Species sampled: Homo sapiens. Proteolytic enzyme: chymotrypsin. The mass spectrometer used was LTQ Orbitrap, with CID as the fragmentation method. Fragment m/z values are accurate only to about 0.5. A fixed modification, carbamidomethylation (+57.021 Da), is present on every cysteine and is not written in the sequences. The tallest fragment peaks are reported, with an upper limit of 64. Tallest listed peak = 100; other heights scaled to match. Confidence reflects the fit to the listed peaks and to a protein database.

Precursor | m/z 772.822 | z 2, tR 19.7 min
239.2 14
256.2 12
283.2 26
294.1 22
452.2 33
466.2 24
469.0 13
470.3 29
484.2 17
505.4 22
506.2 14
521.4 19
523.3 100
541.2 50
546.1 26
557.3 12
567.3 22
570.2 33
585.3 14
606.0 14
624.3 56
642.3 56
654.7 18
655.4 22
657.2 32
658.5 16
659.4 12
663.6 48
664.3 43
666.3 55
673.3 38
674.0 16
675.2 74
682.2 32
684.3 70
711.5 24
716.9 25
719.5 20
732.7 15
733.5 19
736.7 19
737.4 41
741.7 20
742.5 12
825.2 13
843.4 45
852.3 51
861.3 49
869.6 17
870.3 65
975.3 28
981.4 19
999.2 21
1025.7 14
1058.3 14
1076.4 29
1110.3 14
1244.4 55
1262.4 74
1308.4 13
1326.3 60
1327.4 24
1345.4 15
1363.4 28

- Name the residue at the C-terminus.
  That is tyrosine (Y).

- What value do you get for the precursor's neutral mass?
  A neutral mass of 1543.629 Da follows from (m/z − 1.00728) × 2.

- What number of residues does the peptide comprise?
  Its length is 13 residues.

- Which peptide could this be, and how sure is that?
  TVSEEEWNTGETY
Assignment confidence: very high, 99%

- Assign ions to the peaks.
  1262.4 (b11), 675.2 (b6), 684.3 (y6), 870.3 (y7), 1244.4 (b11-H2O), 861.3 (b7), 570.2 (y5), 657.2 (b6-H2O), 1076.4 (b9), 1363.4 (b12), 975.3 (b8), 283.2 (y2), 546.1 (b5), 999.2 (y8), 981.4 (y8-H2O), 469.0 (y4)